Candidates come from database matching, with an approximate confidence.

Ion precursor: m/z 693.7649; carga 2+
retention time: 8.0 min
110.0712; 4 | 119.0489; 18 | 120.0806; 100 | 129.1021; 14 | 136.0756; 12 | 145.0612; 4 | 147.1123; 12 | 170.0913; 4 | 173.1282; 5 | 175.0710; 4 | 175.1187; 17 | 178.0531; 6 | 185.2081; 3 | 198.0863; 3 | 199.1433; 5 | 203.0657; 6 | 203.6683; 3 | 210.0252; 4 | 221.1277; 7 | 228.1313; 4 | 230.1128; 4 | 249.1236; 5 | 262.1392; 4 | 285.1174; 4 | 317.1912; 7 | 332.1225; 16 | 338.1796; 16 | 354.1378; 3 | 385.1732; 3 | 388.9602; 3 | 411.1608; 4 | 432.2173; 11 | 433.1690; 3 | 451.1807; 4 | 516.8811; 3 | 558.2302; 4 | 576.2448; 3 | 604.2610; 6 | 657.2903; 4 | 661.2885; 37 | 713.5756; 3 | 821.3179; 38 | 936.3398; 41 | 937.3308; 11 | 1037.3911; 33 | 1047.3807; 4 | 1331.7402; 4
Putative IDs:
- DSFTDC(cam)GGDDAAR (prob. 99%)
PTMs: carbamidomethylation on C6
Chemical formula: C53H79N17O25S
Precursor mass error: -0.1 ppm
Share of listed intensity explained: 66%
Backbone bonds with an ion: 9 of 12
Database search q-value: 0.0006
Protein match: Clustered mitochondria protein homolog (clua, O15818)
Location: 484-496
Taxon: Dictyostelium discoideum
Order not fixed by the main ion series: D1-S2, G8-D9
Ions assigned:
F immonium: 120.0806
a2: 175.0710
y1: 175.1187
b2: 203.0657
internal-FT-CO: 221.1277
internal-FT: 249.1236
y3: 317.1912
b3-H2O: 332.1225
y8^2: 411.1608
y4: 432.2173
b4-H2O: 433.1690
b4: 451.1807
y6: 604.2610
y7: 661.2885
y8: 821.3179
y9: 936.3398
y10: 1037.3911

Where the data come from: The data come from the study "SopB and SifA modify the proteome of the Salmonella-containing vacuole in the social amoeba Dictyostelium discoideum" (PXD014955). The study's record names Dictyostelium discoideum and Salmonella enterica subsp. enterica serovar Typhimurium str. 14028S. The study asks how the Salmonella Typhimurium effectors SopB and SifA remodel the Salmonella-containing vacuole in the amoeba Dictyostelium discoideum. Fractions enriched in the vacuoles were isolated from amoebae infected with wild-type, sopB or sifA bacteria and analysed by gel-fractionated shotgun proteomics. The proteins had been digested by trypsin. Tandem mass spectra were obtained on Q Exactive by means of HCD fragmentation.